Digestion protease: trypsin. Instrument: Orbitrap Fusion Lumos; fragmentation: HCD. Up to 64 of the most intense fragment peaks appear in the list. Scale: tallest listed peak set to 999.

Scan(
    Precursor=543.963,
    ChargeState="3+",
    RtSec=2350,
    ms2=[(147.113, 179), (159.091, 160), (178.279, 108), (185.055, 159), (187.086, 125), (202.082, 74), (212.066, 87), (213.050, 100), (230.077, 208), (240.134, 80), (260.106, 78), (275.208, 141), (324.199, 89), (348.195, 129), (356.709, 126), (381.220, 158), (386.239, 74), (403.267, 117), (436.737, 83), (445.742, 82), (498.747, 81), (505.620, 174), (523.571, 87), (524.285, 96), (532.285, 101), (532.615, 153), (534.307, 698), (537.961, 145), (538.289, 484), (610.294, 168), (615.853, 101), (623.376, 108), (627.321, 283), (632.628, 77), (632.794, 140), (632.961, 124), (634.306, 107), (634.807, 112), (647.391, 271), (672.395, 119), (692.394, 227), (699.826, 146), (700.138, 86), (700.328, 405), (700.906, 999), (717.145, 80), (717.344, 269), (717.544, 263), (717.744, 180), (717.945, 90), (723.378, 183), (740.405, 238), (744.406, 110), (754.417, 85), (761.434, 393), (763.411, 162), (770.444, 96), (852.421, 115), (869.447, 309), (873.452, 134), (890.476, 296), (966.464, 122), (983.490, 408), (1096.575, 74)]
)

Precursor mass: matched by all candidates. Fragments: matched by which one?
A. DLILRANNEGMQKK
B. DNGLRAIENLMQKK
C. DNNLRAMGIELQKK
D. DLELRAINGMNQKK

B. Matched b and y ions by option: 5 for A, 19 for B, 5 for C and 3 for D.

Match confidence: confident
Fragment assignments: 147.113 (y1) | 275.208 (y2) | 403.267 (y3) | 534.307 (y4) | 647.391 (y5) | 324.199 (y5++) | 761.434 (y6) | 381.220 (y6++) | 890.476 (y7) | 445.742 (y7++) | 615.853 (y10++) | 672.395 (y11++) | 700.906 (y12++) | 505.620 (y13+++) | 230.077 (b2) | 627.321 (b6) | 740.405 (b7) | 869.447 (b8) | 983.490 (b9) | 1096.575 (b10) | 386.239 (y3-NH3) | 744.406 (y6-NH3) | 873.452 (y7-NH3) | 436.737 (y7-H2O++) | 692.394 (y12-NH3++) | 212.066 (b2-H2O) | 213.050 (b2-NH3) | 610.294 (b6-NH3) | 723.378 (b7-NH3) | 852.421 (b8-NH3) | 966.464 (b9-NH3) | 202.082 (a2) | 537.961 (parent-H2O+++) | 538.289 (parent-NH3+++) | 260.106 (internal-MQ)